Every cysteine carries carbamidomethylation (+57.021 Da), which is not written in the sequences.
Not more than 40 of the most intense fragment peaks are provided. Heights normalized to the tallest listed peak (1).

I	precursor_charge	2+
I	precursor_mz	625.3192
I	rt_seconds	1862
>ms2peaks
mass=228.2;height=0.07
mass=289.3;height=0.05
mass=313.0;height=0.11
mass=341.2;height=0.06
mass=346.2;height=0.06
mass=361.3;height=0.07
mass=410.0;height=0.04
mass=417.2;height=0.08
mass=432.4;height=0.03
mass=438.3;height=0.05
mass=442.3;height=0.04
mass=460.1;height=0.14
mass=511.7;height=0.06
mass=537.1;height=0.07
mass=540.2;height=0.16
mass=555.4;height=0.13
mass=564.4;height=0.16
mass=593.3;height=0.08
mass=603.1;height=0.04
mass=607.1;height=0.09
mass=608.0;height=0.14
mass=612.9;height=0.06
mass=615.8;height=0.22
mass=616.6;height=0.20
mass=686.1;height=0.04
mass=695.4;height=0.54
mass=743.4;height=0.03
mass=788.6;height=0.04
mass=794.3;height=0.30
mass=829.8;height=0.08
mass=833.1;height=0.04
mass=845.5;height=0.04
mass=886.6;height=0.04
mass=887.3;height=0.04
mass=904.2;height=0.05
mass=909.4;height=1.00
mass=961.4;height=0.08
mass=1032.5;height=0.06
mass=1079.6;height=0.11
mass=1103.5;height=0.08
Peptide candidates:
#1 GLGIDVMM(+15.99)AGAAK 95%
Modifications: oxidation on M8
Precursor error: +2.6 ppm
Bond coverage: 11 of 12
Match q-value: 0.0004
Observed mass: 1248.624 Da
Order not fixed by the main ion series: G1-L2
Ions assigned:
m/z 909.4: y9
m/z 695.4: y7
m/z 794.3: y8
m/z 616.6: precursor-18(2+)
m/z 540.2: y11(2+)
m/z 564.4: y6
m/z 555.4: b6
m/z 1079.6: y11
m/z 417.2: y5
m/z 1103.5: b12
m/z 961.4: b10
m/z 228.2: b3
m/z 1032.5: b11
m/z 341.2: b4
m/z 511.7: y10(2+)
m/z 346.2: y4
m/z 438.3: b5-18
m/z 289.3: y3

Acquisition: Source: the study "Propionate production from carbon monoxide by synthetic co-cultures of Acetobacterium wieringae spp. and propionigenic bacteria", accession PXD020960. The study's record names Acetobacterium wieringae and Anaerotignum neopropionicum DSM 3847. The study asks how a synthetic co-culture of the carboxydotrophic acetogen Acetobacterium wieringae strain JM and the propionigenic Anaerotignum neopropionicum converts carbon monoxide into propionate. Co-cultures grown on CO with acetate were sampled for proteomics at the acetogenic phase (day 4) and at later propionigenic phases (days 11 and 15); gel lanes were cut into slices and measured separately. Experimental condition: strain: Acetobacterium wieringae strain JM + Anaerotignum neopropionicum DSM 3847; material: cell pellet; treatment: carbon monoxide with 20 mM acetate; medium: basal medium with 1 mM formate, 0.1 g/L yeast extract, 20 mM acetate, CO/N2/CO2 (50:30:20) headspace; time: day 15; extract: SDS lysate, in-gel trypsin digest; fraction: gel slice 2. The proteins were cleaved with trypsin. Acquisition details: instrument LTQ Orbitrap, fragmentation CID. Fragment masses are of low resolution, good to about 0.5 m/z.